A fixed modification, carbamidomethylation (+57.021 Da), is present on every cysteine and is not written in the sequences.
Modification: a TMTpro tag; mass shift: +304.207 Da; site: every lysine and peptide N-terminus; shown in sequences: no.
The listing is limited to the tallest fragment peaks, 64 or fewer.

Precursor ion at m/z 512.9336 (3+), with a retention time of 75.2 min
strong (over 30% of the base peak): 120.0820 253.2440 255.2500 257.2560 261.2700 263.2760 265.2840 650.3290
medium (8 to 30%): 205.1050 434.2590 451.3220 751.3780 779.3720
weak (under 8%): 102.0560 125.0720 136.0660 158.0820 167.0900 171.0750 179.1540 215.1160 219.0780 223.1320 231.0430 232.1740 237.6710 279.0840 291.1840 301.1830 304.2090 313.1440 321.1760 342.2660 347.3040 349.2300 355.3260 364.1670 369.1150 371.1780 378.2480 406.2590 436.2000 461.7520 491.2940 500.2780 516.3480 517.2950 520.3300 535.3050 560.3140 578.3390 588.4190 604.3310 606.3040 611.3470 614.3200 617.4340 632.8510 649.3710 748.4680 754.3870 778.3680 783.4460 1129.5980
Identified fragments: 451.32 y1 +K; 611.35 y2 +C; 434.26 b1 +E; 535.31 b2 +T; 650.33 b3 +D; 779.37 b4 +E; 517.30 b2-H2O; 406.26 a1; 751.38 a4; 102.06 E immonium; 120.08 F immonium
Best match: ETDEFCK (99%)
Monoisotopic mass: 1535.7787 Da; Share of listed intensity explained: 28%; Bonds covered: 6 of 6; Neutral mass: 1535.779 Da; Order taken from the database: none

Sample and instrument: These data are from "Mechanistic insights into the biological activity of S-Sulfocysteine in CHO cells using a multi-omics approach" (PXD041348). This sample is of Cricetulus griseus origin. Recorded for this sample: run type: fraction series; strain: CHO-K1 GS; material: cells; extract: tryptic peptides, high pH reversed-phase fraction; fraction: fraction 1. Cleavage enzyme: trypsin. Note that the instrument was timsTOF Pro.